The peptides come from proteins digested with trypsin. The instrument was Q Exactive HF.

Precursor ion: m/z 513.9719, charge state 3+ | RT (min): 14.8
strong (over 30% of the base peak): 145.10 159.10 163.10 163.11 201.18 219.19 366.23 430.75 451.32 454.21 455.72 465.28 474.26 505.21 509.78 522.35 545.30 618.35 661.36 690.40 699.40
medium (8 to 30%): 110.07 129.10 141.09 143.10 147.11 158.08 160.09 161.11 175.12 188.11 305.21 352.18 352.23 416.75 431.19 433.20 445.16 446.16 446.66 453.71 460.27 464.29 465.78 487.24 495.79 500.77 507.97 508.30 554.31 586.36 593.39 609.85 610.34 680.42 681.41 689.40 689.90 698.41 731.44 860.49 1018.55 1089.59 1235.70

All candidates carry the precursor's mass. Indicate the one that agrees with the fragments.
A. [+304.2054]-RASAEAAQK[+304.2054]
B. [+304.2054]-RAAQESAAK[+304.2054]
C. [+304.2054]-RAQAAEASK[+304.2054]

The answer is B, [+304.2054]-RAAQESAAK[+304.2054].

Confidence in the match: 99%
Assigned peaks:
305.21  cleaved tag
366.23  b4++
430.75  b5++
451.32  y1+
460.27  y6-H2O++
474.26  b6++
495.79  y7-H2O++
500.77  b7-H2O++
507.97  precursor-H2O+++
508.30  precursor-NH3+++
509.78  b7++
522.35  y2+
545.30  b8++
586.36  b3-NH3+
593.39  y3+
680.42  y4+
731.44  b4+
860.49  b5+
1018.55  b7+
1089.59  b8+